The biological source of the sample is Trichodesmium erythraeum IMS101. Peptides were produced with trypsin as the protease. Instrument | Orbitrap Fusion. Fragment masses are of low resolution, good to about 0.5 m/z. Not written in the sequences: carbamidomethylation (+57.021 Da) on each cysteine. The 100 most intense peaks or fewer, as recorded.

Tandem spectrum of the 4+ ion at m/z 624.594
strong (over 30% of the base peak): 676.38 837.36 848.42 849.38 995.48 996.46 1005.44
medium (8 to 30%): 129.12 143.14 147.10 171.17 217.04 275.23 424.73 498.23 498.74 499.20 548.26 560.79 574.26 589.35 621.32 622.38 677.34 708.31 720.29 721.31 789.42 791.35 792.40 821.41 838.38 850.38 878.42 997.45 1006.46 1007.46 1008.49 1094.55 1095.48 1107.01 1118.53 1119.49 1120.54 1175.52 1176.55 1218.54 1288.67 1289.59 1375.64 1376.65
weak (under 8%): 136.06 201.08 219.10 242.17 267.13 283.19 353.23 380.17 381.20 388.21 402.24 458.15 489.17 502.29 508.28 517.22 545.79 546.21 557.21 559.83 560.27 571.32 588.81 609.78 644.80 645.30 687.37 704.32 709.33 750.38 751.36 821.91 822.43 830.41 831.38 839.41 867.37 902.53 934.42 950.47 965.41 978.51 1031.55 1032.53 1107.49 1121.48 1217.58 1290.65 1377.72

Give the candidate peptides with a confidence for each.
LGISEIQLHEPALVFGDSSNLKK
Conf.: very high, 99%

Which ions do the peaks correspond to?
147.10 y1, 275.23 y2, 388.21 y3, 502.29 y4, 589.35 y5, 676.38 y6, 791.35 y7, 848.42 y8, 424.73 y8++, 995.48 y9, 498.23 y9++, 1094.55 y10, 1375.64 y13, 821.41 y15++, 878.42 y16++, 1107.01 y20++, 171.17 b2, 560.79 b10++, 1217.58 b11, 1288.67 b12, 644.80 b12++, 1175.52 b22++, 129.12 y1-H2O, 571.32 y5-H2O, 830.41 y8-H2O, 978.51 y9-NH3, 353.23 b4-H2O, 837.36 b8-NH3, 143.14 a2, 548.26 y15+++ or y10++, 677.34 y6 13C, 792.40 y7 13C, 838.38 b8-NH3 13C, 849.38 y8 13C, 996.46 y9 13C, 1095.48 y10 13C, 1289.59 b12 13C

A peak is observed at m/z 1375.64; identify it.
Ion y13 is the peak at m/z 1375.64: the last 13 residues (PALVFGDSSNLKK), charge 1+.

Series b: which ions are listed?
b2, b10, b11, b12 and b22.

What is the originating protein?
5-methyltetrahydropteroyltriglutamate--homocysteine methyltransferase (metE, Q117R7), residues 193 to 215.